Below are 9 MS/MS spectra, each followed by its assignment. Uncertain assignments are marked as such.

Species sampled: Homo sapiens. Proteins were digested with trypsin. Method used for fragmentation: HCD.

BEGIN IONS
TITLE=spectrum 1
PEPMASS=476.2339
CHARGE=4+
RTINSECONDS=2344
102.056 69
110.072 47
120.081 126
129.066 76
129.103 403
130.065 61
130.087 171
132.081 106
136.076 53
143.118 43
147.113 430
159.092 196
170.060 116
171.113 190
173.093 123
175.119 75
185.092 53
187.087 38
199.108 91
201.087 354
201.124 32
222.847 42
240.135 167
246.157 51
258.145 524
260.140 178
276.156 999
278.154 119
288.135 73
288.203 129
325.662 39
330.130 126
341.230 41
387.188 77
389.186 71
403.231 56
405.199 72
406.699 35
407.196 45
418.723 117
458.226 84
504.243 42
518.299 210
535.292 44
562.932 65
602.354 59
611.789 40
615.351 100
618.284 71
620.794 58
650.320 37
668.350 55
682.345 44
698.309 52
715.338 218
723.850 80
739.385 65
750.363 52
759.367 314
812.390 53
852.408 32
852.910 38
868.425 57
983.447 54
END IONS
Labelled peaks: [(147.113, "y1"), (278.154, "y2"), (407.196, "y3"), (535.292, "y4"), (650.320, "y5"), (325.662, "y5^2"), (723.850, "y12^2"), (759.367, "y13^2"), (852.408, "y14^2"), (199.108, "b2"), (129.103, "y1-18"), (130.087, "y1-17"), (389.186, "y3-18"), (715.338, "y12-17^2"), (750.363, "y13-18^2"), (618.284, "b11-17^2"), (171.113, "a2"), (341.230, "int ALR"), (102.056, "E immonium"), (159.092, "W immonium"), (852.910, "y14^2 isotope")]
Hits:
1) PTWALRPEDGEDKEMK (prob. 0.98)
Bond coverage: 8 of 15
Precursor neutral mass: 1900.906 Da
Residues the ladder does not order: P1-T2, L5-E11

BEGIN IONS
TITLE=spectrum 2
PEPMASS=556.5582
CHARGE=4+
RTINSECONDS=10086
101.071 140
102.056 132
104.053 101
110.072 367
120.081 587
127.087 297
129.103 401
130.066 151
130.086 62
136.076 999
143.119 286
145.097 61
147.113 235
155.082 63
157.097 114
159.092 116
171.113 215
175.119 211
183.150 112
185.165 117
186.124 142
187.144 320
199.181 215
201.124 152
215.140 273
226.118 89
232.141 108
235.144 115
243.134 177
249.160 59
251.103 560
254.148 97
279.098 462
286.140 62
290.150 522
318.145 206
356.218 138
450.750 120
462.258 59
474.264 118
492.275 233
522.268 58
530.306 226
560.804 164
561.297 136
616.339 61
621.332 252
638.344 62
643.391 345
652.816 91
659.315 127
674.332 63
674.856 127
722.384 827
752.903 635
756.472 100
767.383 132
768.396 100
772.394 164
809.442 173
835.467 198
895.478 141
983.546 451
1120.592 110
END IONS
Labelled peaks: [(175.119, "y1"), (674.332, "y5"), (983.546, "y8"), (492.275, "y8^2"), (1120.592, "y9"), (560.804, "y9^2"), (674.856, "y11^2"), (752.903, "y13^2"), (809.442, "y14^2"), (895.478, "y16^2"), (318.145, "b2-17"), (286.140, "int GVE"), (102.056, "E immonium"), (110.072, "H immonium"), (120.081, "F immonium"), (136.076, "Y immonium")]
Hits:
1) [Carbamyl]-KYVATLGVEVHPLVFHTNR (prob. 0.90)
Bond coverage: 8 of 18
Precursor neutral mass: 2222.204 Da
Residues the ladder does not order: K1-V3, A4-T5, G7-V8, E9-V10, P12-V14, F15-N18
Probable second peptide in the scan: DYITFIEGR/2 at m/z 557.28, with y2 232.141, b2 279.098, y4 474.264, y5 621.332, y6 722.384, y7 835.467

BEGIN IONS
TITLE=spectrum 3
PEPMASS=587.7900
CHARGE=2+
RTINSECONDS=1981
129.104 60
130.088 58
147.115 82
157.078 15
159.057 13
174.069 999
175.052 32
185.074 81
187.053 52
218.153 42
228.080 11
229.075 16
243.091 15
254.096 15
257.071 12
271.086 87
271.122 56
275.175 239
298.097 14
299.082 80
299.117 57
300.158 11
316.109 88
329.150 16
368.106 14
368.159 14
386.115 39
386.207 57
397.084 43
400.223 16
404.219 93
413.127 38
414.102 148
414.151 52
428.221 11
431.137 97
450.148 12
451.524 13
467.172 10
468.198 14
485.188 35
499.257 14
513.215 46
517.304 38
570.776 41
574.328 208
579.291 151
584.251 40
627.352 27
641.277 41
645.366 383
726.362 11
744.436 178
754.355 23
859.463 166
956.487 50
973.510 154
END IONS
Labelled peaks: [(147.115, "y1"), (218.153, "y2"), (275.175, "y3"), (404.219, "y4"), (517.304, "y5"), (574.328, "y6"), (645.366, "y7"), (744.436, "y8"), (859.463, "y9"), (129.104, "y1-18"), (130.088, "y1-17"), (386.207, "y4-18"), (627.352, "y7-18"), (579.291, "parent-17^2"), (300.158, "int GLE")]
Hits:
1) [Acetyl]-WSDVAGLEGAK (prob. 0.90)
Bond coverage: 9 of 10
Precursor neutral mass: 1173.565 Da
Residues the ladder does not order: W1-S2

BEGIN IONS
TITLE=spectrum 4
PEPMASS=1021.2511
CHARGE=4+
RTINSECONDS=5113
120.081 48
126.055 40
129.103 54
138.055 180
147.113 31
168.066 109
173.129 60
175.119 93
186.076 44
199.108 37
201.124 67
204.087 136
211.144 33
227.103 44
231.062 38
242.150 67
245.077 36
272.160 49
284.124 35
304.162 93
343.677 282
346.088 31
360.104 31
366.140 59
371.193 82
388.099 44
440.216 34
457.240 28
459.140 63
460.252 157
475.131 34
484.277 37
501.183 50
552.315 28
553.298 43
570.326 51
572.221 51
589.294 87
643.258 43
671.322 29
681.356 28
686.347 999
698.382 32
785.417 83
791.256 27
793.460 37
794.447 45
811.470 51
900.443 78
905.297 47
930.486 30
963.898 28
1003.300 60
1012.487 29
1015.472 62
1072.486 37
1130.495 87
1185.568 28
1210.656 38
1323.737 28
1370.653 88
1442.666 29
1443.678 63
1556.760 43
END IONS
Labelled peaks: [(175.119, "y1"), (304.162, "y2"), (460.252, "y4"), (589.294, "y5"), (686.347, "y6"), (343.677, "y6^2"), (785.417, "y7"), (900.443, "y8"), (1015.472, "y9"), (1130.495, "y10"), (201.124, "b2"), (272.160, "b3"), (457.240, "b5"), (570.326, "b6"), (698.382, "b7"), (811.470, "b8"), (440.216, "b5-17"), (552.315, "b6-18"), (553.298, "b6-17"), (681.356, "b7-17"), (793.460, "b8-18"), (794.447, "b8-17"), (173.129, "a2"), (199.108, "int PE-28"), (211.144, "int PL"), (227.103, "int PE"), (231.062, "int DD"), (242.150, "int LQ"), (245.077, "int ED"), (284.124, "int PEG"), (346.088, "int DDD"), (360.104, "int EDD"), (475.131, "int EDDD")]
Hits:
1) SLAANLQLLTQGQSEQKPLILTEDDDEDDDVPEGVER isolated at M+1 (prob. 0.90)
Bond coverage: 15 of 36
Precursor neutral mass: 4080.975 Da (M+1 peak)
Residues the ladder does not order: S1-L2, A4-N5, L9-E27, G34-V35

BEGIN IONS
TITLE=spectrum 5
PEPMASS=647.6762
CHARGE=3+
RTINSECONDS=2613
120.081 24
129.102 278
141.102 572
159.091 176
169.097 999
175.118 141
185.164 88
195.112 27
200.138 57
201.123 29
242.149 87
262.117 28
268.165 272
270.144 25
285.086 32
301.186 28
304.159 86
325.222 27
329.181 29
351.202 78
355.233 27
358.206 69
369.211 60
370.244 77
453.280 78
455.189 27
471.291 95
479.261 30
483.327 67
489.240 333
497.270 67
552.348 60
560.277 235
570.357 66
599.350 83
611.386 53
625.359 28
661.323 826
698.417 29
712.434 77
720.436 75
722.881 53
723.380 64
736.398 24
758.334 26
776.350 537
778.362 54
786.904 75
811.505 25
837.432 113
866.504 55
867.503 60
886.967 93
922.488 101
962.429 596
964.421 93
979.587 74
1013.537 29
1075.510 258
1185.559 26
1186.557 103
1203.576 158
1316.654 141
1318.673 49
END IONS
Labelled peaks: [(175.118, "y1"), (304.159, "y2"), (489.240, "y4"), (560.277, "y5"), (661.323, "y6"), (776.350, "y7"), (962.429, "y8"), (1075.510, "y9"), (1203.576, "y10"), (1316.654, "y11"), (195.112, "b3^2"), (758.334, "y7-18"), (1185.559, "y10-18"), (242.149, "int LQ"), (355.233, "int LQL"), (120.081, "F immonium"), (159.091, "W immonium")]
Hits:
1) [Acetyl]-AFKVHLQLWDTAGQER (prob. 0.90)
Bond coverage: 11 of 15
Precursor neutral mass: 1940.007 Da
Residues the ladder does not order: A1-K3, V4-H5, G13-Q14

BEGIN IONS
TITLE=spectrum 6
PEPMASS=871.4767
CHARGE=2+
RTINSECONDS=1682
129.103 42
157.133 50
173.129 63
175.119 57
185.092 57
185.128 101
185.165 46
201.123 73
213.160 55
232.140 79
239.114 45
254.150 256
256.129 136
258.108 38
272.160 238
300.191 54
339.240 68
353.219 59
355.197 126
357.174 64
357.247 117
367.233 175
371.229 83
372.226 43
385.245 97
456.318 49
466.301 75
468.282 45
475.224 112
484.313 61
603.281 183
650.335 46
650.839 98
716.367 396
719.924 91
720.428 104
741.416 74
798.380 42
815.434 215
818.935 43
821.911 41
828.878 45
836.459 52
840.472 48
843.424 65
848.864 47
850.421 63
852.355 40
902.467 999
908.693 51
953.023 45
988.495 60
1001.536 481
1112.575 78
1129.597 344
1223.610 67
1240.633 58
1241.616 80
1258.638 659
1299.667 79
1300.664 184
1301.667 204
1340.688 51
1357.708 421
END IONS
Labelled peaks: [(175.119, "y1"), (232.140, "y2"), (475.224, "y4"), (603.281, "y5"), (716.367, "y6"), (815.434, "y7"), (902.467, "y8"), (1001.536, "y9"), (1129.597, "y10"), (1258.638, "y11"), (1357.708, "y12"), (185.128, "b2"), (272.160, "b3"), (385.245, "b4"), (484.313, "b5"), (741.416, "b7"), (840.472, "b8"), (1112.575, "y10-17"), (1240.633, "y11-18"), (1241.616, "y11-17"), (1340.688, "y12-17"), (254.150, "b3-18"), (367.233, "b4-18"), (466.301, "b5-18"), (157.133, "a2"), (357.247, "a4"), (456.318, "a5"), (173.129, "int SI-28"), (185.165, "int IV-28"), (201.123, "int SI"), (213.160, "int IV"), (258.108, "int EQ"), (300.191, "int SIV"), (357.174, "int VEQ"), (371.229, "int ASIV")]
Hits:
1) LASIVEQVSVLQNQ[Deamidated]GR (prob. 0.60)
2) LASIVEQVSVLQN[Deamidated]QGR (prob. 0.35)
Precursor neutral mass: 1740.939 Da

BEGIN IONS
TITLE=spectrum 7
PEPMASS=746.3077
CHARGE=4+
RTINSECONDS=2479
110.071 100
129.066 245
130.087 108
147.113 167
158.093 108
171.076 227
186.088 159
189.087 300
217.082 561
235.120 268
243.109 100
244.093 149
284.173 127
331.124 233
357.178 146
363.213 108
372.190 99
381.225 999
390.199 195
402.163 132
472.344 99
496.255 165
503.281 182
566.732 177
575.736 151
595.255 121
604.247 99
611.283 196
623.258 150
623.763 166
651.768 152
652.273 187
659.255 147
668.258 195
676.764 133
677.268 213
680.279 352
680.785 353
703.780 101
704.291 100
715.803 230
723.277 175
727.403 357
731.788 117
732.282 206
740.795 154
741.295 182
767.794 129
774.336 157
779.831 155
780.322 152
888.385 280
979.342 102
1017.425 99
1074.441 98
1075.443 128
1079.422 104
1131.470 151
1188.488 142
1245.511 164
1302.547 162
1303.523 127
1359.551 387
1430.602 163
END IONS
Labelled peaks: [(147.113, "y1"), (284.173, "y2"), (381.225, "y3"), (496.255, "y4"), (611.283, "y5"), (774.336, "y6"), (888.385, "y7"), (1017.425, "y8"), (1074.441, "y9"), (1131.470, "y10"), (1188.488, "y11"), (1245.511, "y12"), (623.258, "y12^2"), (1302.547, "y13"), (651.768, "y13^2"), (1359.551, "y14"), (680.279, "y14^2"), (1430.602, "y15"), (715.803, "y15^2"), (779.831, "y17^2"), (217.082, "b2"), (331.124, "b3"), (402.163, "b4"), (676.764, "b17^2"), (740.795, "b19^2"), (130.087, "y1-17"), (363.213, "y3-18"), (668.258, "b17-17^2"), (703.780, "b18-17^2"), (731.788, "b19-18^2"), (732.282, "b19-17^2"), (767.794, "b20-17^2"), (189.087, "a2"), (129.066, "int AG"), (158.093, "int NA-28"), (186.088, "int NA"), (235.120, "int PH"), (243.109, "int NAG"), (244.093, "int DQ"), (110.071, "H immonium"), (623.763, "y12^2 isotope"), (652.273, "y13^2 isotope"), (677.268, "b17^2 isotope"), (680.785, "y14^2 isotope"), (741.295, "b19^2 isotope"), (1075.443, "y9 isotope")]
Hits:
1) TDNAGDQHGGGGGGGGGAGAAGGGGGGENYDDPHK isolated at M+1 (prob. 0.90)
Bond coverage: 21 of 34
Precursor neutral mass: 2981.202 Da (M+1 peak)
Residues the ladder does not order: T1-D2, G5-G17

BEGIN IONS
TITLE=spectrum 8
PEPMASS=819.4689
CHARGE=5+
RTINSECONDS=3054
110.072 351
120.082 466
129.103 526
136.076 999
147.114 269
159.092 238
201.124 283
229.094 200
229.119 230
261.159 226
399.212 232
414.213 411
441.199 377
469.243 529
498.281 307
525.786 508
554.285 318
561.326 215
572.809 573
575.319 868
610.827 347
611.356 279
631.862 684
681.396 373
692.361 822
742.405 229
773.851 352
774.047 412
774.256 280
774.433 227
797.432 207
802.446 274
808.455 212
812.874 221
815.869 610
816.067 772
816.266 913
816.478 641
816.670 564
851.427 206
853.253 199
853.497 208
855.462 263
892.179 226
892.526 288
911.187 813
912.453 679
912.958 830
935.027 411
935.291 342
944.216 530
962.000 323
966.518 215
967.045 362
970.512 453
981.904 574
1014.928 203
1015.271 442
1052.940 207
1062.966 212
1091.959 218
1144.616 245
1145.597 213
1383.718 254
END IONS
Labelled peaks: [(147.114, "y1"), (261.159, "y2"), (802.446, "y7"), (892.179, "y23^3"), (911.187, "y24^3"), (944.216, "y25^3"), (981.904, "y26^3"), (1014.928, "y27^3"), (229.119, "b2"), (469.243, "b8^2"), (525.786, "b9^2"), (575.319, "b10^2"), (631.862, "b11^2"), (681.396, "b12^2"), (967.045, "b18^2"), (129.103, "y1-18"), (201.124, "a2"), (815.869, "parent-17^5"), (110.072, "H immonium"), (120.082, "F immonium"), (816.067, "parent-17^5 isotope"), (816.266, "parent-17^5 2nd isotope"), (1015.271, "y27^3 isotope")]
Hits:
1) LDKSQIHDIVLVGGSTRIPKIQKLLQDFFNGKELNK isolated at M+1 (prob. 0.90)
Bond coverage: 11 of 35
Precursor neutral mass: 4092.308 Da (M+1 peak)
Residues the ladder does not order: L1-D2, K3-D8, G14-I18, P19-F29, N30-L34

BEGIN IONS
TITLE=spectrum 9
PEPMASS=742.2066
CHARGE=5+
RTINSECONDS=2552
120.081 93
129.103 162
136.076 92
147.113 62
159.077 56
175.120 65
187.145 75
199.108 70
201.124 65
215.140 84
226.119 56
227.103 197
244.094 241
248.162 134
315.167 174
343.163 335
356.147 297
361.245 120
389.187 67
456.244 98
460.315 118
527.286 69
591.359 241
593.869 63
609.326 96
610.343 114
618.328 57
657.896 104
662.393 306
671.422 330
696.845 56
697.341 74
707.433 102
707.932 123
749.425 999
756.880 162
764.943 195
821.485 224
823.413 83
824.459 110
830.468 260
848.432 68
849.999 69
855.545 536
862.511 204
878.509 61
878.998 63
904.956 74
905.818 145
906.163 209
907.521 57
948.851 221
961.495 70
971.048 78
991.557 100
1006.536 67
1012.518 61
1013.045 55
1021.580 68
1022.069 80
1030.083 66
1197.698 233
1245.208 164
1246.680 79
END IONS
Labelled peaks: [(147.113, "y1"), (248.162, "y2"), (361.245, "y3"), (460.315, "y4"), (591.359, "y5"), (662.393, "y6"), (749.425, "y7"), (862.511, "y8"), (991.557, "y9"), (609.326, "y11^2"), (593.869, "b10^2"), (657.896, "b11^2"), (707.433, "b12^2"), (764.943, "b13^2"), (821.485, "b14^2"), (849.999, "b15^2"), (878.509, "b16^2"), (971.048, "b18^2"), (1021.580, "b19^2"), (1245.208, "b23^2"), (830.468, "b23^3"), (948.851, "b26^3"), (129.103, "y1-18"), (159.077, "int SA"), (187.145, "int LT-28"), (199.108, "int PE-28"), (201.124, "int IS"), (215.140, "int LT"), (227.103, "int PE"), (343.163, "int QVD"), (356.147, "int PEE"), (389.187, "int SAMV"), (456.244, "int IQVD"), (120.081, "F immonium"), (136.076, "Y immonium"), (707.932, "b12^2 isotope")]
Hits:
1) VVEKKTKPYIQVDIGGGQTKTFAPEEISAMVLTK isolated at M+1 (prob. 0.75)
2) VVEKKTKPYIQVDIGGGQ[Deamidated]TKTFAPEEISAMVLTK (prob. 0.15)
Precursor neutral mass: 3705.997 Da (M+1 peak)